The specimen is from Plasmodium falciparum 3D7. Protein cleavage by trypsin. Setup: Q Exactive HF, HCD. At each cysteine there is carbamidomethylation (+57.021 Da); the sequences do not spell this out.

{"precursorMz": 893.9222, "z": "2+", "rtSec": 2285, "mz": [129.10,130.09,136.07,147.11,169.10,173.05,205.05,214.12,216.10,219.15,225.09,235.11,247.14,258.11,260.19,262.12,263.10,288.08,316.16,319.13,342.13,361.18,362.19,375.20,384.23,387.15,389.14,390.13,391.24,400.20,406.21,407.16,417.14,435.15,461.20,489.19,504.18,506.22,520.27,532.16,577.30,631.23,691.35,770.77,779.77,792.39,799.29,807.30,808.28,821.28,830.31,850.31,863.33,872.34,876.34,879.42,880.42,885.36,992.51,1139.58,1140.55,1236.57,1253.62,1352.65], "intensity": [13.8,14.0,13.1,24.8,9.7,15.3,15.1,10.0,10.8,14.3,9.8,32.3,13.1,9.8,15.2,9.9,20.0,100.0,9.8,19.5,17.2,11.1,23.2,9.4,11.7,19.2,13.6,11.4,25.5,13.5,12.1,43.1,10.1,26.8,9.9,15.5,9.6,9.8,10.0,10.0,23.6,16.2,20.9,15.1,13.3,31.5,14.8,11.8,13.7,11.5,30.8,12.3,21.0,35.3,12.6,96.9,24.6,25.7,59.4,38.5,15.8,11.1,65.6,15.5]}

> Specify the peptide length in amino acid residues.
The peptide is 16 residues long.

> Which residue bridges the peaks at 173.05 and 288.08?
Here the gap is 115.03, a match for aspartate (D) with its residue mass of 115.03.

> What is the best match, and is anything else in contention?
GDDFVNFLSTNGEMLK
Confidence: 99%

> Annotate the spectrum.
y(1)-H2O 129.10
y(1)-NH3 130.09
y(1) 147.11
b(2) 173.05
VN internal 214.12
TN internal 216.10
FV-CO internal 219.15
DF-CO internal 235.11
FV internal 247.14
y(2) 260.19
NF internal 262.12
DF internal 263.10
b(3) 288.08
NFL internal 375.20
y(3) 391.24
a(4) 407.16
b(4)-H2O 417.14
b(4) 435.15
y(4) 520.27
y(5) 577.30
b(6)-NH3 631.23
y(6) 691.35
y(7) 792.39
y(8) 879.42
y(9) 992.51
y(10) 1139.58
y(11) 1253.62

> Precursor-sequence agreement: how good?
Error +3.1 ppm vs. calculated m/z 893.9195.

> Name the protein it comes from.
Translocation protein SEC62 (PF3D7_1438100, Q8IL86), residues 42 to 57.

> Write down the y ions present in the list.
y1, y2, y3, y4, y5, y6, y7, y8, y9, y10 and y11.

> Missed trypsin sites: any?
Count: 0.